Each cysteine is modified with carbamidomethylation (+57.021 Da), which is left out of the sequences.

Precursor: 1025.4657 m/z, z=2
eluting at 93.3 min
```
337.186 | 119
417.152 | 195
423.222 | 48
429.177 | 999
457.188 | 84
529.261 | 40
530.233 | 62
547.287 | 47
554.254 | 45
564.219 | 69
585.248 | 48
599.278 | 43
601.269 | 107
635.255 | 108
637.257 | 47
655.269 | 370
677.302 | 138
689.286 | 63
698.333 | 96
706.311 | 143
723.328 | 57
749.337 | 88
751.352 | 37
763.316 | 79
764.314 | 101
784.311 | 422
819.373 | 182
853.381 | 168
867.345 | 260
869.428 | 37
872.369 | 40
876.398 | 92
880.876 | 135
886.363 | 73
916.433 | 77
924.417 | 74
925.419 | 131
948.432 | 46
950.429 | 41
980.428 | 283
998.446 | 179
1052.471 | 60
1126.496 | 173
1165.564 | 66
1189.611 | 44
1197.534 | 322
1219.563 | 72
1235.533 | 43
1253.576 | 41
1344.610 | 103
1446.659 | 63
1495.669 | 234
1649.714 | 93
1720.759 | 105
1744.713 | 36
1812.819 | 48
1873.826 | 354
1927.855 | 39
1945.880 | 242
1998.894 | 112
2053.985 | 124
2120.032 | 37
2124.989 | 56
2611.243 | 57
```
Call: [Gln->pyro-Glu]-QIGM[Oxidation]PEETLQAFCQQLAS
Reliability: near certain, 99%
Other possibilities: none
Theoretical neutral mass: 2048.9183 Da | Mass error: -0.7 ppm | Explained intensity: 58% | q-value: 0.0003 | Precursor neutral mass: 2048.917 Da | Order not fixed by the main ion series: Q1-M4, P5-E6, C13-L16, A17-S18
Peak labels:
```
337.186 | 119 (none)
417.152 | 195 (int CQQ)
423.222 | 48 (none)
429.177 | 999 (b4)
457.188 | 84 (int PEET)
529.261 | 40 (y5-NH3)
530.233 | 62 (int CQQL)
547.287 | 47 (none)
554.254 | 45 (none)
564.219 | 69 (int FCQQ)
585.248 | 48 (none)
599.278 | 43 (none)
601.269 | 107 (none)
635.255 | 108 (none)
637.257 | 47 (b6-H2O)
655.269 | 370 (b6)
677.302 | 138 (none)
689.286 | 63 (y6-NH3)
698.333 | 96 (int PEETLQ)
706.311 | 143 (y6)
723.328 | 57 (none)
749.337 | 88 (none)
751.352 | 37 (none)
763.316 | 79 (none)
764.314 | 101 (none)
784.311 | 422 (b7)
819.373 | 182 (none)
853.381 | 168 (y7)
867.345 | 260 (b8-H2O)
869.428 | 37 (none)
872.369 | 40 (none)
876.398 | 92 (none)
880.876 | 135 (none)
886.363 | 73 (none)
916.433 | 77 (none)
924.417 | 74 (y8)
925.419 | 131 (none)
948.432 | 46 (none)
950.429 | 41 (none)
980.428 | 283 (b9-H2O)
998.446 | 179 (b9)
1052.471 | 60 (y9)
1126.496 | 173 (b10)
1165.564 | 66 (y10)
1189.611 | 44 (none)
1197.534 | 322 (b11)
1219.563 | 72 (none)
1235.533 | 43 (none)
1253.576 | 41 (none)
1344.610 | 103 (b12)
1446.659 | 63 (none)
1495.669 | 234 (none)
1649.714 | 93 (none)
1720.759 | 105 (none)
1744.713 | 36 (none)
1812.819 | 48 (none)
1873.826 | 354 (b16)
1927.855 | 39 (b17-NH3)
1945.880 | 242 (none)
1998.894 | 112 (none)
2053.985 | 124 (none)
2120.032 | 37 (none)
2124.989 | 56 (none)
2611.243 | 57 (none)
```

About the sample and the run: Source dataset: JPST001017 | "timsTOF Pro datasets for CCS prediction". The sample analysed here came from Escherichia coli. The sample: run type: fraction series; extract: tryptic digest, SCX StageTip fractionation; fraction: SCX fraction 1. Proteins were proteolysed with trypsin. The measurements were made on timsTOF Pro.